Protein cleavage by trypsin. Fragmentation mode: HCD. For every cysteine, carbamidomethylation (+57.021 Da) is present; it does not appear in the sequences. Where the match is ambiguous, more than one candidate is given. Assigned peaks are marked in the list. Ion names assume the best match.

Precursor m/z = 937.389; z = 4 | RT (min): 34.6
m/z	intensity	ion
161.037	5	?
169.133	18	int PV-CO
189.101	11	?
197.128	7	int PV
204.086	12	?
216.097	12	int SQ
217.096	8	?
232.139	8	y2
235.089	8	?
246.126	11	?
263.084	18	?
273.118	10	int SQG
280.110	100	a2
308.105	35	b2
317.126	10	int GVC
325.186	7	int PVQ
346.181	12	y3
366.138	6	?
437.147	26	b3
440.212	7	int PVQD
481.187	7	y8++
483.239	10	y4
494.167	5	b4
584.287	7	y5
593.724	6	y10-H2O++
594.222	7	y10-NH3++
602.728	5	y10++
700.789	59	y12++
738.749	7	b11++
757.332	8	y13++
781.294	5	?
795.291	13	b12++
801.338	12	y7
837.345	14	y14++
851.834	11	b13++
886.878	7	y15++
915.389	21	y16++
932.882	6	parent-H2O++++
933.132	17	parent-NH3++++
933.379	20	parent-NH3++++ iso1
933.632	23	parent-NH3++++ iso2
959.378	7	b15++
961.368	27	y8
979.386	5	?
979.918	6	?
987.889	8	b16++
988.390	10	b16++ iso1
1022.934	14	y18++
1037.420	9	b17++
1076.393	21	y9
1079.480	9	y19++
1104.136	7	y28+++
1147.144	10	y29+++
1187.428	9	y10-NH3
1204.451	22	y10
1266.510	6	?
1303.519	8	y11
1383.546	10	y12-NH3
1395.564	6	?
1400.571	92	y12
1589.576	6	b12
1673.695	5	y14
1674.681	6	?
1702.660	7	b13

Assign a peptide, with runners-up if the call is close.
- CFEGCECDDRFLLSQGVCIPVQDCGCTHNGR (99%)

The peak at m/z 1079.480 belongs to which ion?
The ion at m/z 1079.480 is y19++, corresponding to the last 19 residues (LSQGVCIPVQDCGCTHNGR), charge 2+.

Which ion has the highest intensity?
Identity of m/z 280.110: a2 - the first 2 residues (CF), charge 1+, minus CO.

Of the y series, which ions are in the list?
y2, y3, y4, y5, y7, y8, y9, y10, y11, y12, y13, y14, y15, y16, y18, y19, y28 and y29.

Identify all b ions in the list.
b2, b3, b4, b11, b12, b13, b15, b16 and b17.